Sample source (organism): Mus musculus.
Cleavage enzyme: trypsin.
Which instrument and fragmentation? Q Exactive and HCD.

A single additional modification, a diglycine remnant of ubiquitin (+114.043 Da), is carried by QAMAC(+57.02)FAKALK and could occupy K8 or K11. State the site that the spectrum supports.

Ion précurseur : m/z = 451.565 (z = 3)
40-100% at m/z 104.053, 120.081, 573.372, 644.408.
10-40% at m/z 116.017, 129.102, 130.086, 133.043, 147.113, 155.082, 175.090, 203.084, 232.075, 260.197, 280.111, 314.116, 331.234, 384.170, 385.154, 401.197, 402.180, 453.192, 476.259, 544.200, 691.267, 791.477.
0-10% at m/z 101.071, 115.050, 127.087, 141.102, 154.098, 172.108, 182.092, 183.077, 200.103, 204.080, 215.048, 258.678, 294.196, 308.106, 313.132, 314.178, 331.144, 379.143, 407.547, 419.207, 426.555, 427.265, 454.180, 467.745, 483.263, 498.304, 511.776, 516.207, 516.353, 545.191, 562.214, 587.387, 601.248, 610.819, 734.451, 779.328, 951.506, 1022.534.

Localized to K8: QAMAC(+57.02)FAK(+114.04)ALK. A fit to y1 at 147.113, y2 at 260.197 and y3 at 331.234 is obtained with K8 and not with K11.

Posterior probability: 99%
Interpreted peaks:
ion	m/z
a1	101.071
imm(M)	104.053
imm(F)	120.081
y1-H2O	129.102
y1-NH3	130.086
imm(C(cam))	133.043
y1	147.113
a2	172.108
AM-CO internal	175.090
b2-H2O	182.092
b2-NH3	183.077
b2	200.103
AM internal	203.084
AC(+57.02)-CO internal	204.080
AC(+57.02) internal	232.075
y2	260.197
C(+57.02)F-CO internal	280.111
C(+57.02)F internal	308.106
b3-H2O	313.132
b3-NH3	314.116
b3	331.144
y3	331.234
AC(+57.02)F internal	379.143
b4-H2O	384.170
b4-NH3	385.154
b4	402.180
K(+114.04)AL internal	427.265
y7-NH3++	467.745
y7++	476.259
AK(+114.04)AL internal	498.304
y8++	511.776
b5-H2O	544.200
b5	562.214
y4	573.372
y5	644.408
b6-H2O	691.267
y6	791.477
y7	951.506